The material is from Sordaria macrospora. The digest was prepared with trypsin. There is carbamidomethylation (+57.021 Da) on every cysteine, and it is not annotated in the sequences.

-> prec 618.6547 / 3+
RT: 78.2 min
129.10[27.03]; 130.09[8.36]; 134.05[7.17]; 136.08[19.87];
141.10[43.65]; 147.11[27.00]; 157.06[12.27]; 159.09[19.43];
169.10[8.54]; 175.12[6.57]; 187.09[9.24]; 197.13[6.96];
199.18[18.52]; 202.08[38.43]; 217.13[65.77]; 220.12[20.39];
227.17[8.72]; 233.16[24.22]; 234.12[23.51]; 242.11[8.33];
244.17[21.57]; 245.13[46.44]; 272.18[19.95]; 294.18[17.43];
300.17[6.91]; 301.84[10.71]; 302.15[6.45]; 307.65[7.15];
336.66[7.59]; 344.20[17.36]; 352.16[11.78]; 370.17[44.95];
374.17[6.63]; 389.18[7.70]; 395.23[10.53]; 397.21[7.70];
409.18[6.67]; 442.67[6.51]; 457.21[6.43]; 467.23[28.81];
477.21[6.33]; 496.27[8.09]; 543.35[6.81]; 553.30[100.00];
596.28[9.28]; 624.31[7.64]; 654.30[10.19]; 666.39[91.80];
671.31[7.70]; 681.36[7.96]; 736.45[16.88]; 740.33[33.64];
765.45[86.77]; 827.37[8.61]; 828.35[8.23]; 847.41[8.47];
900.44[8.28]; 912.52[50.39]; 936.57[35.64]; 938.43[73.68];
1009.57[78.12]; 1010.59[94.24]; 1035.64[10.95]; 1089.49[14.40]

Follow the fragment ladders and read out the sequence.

With m/z 618.6547 and charge 3+, the precursor has a neutral mass of 1852.942 Da.

y ladder, read from the C-terminal end, beginning with water plus a proton (19.018):
y1 147.11: +128.09 = K
y2 294.18: +147.07 = F
y3 395.23: +101.05 = T
y4 496.27: +101.04 = T
y5 553.30: +57.03 = G
y6 666.39: +113.09 = L/I
y7 765.45: +99.06 = V
y8 912.52: +147.07 = F
y9 1009.57: +97.05 = P
Taking the last y ion from MH+ leaves 844.38 = a gap, not read here

Beginning at a proton (1.007), read the b ions from the N-terminus:
b2 169.10: +168.09 = a gap that fits A + P (order open)
b? 370.17: +201.07 = a gap that fits N + S (order open)
b? 467.23: +97.06 = P
b? 671.31: +204.08 = a gap that fits F + G (order open)
b? 1089.49: +418.18 = a gap, not read here

From b 671.31, y 1009.57 and the neutral mass: 174.08 = perhaps S + S

So far the sequence reads [168.09 Da][201.07 Da]P[204.08 Da][174.08 Da]PFVLGTTFK, with masses in place of the unread parts. Mass does not tell L from I, so L stands for either.

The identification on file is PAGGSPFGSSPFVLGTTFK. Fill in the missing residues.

Gap 168.09 -> PA (168.090)
Gap 201.07 -> GGS (201.075)
Gap 204.08 -> FG (204.090)
Gap 174.08 -> SS (174.064)
The peptide's calculated mass is 1852.936 Da.

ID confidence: 99%
Annotated peaks:
y1 +K 147.11
y2 +F 294.18
y3 +T 395.23
y4 +T 496.27
y5 +G 553.30
y6 +L 666.39
y7 +V 765.45
y8 +F 912.52
y9 +P 1009.57
b2 +PA 169.10
b5 +GGS 370.17
b6 +P 467.23
b8 +FG 671.31
b12 1089.49
y1-H2O 129.10
y1-NH3 130.09
b5-H2O 352.16
b7-H2O 596.28
b9-H2O 740.33
b10-H2O 827.37
a2 141.10
internal-GGS 202.08
internal-PF-CO 217.13
internal-GSP 242.11
internal-PF 245.13
internal-PFG 302.15
internal-PFV 344.20
internal-GSPF 389.18